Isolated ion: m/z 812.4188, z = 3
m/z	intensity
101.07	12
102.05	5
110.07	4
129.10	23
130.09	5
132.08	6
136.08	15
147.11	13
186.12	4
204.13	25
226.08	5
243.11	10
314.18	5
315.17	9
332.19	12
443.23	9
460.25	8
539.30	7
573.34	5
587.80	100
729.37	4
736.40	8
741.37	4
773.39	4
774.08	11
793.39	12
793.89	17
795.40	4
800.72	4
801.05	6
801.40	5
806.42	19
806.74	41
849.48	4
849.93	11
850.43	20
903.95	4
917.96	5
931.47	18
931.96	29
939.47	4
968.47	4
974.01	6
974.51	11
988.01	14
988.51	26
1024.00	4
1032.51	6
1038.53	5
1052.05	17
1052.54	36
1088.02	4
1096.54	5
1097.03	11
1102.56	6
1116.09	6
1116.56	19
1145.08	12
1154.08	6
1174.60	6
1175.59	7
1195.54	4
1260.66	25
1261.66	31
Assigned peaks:
m/z 147.11: y1
m/z 204.13: y2
m/z 332.19: y3
m/z 460.25: y4
m/z 573.34: y5
m/z 736.40: y6
m/z 849.48: y7
m/z 1261.66: y11
m/z 1174.60: b10
m/z 587.80: b10++
m/z 729.37: b13++
m/z 793.89: b14++
m/z 850.43: b15++
m/z 931.96: b16++
m/z 988.51: b17++
m/z 1052.54: b18++
m/z 1116.56: b19++
m/z 1145.08: b20++
m/z 129.10: y1-H2O
m/z 130.09: y1-NH3
m/z 186.12: y2-H2O
m/z 314.18: y3-H2O
m/z 315.17: y3-NH3
m/z 443.23: y4-NH3
m/z 903.95: y16-H2O++
m/z 806.42: precursor-H2O+++
m/z 806.74: precursor-NH3+++
m/z 101.07: imm(Q)
m/z 102.05: imm(E)
m/z 136.08: imm(Y)
m/z 1175.59: b10 iso1
Sequence: NALRRPSYTN(+0.98)GPQ(+0.98)EIYIQQGK
Assignment confidence: 70%
Could also be: N(+0.98)ALRRPSYTN(+0.98)GPQEIYIQQGK, probability 10%; N(+0.98)ALRRPSYTNGPQ(+0.98)EIYIQQGK, probability 5%
Neutral mass: 2434.235 Da

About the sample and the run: Sample conditions: material: tempeh; extract: SDS lysate, S-Trap tryptic peptides. Protease: trypsin. Acquired on Orbitrap Exploris 480 with HCD.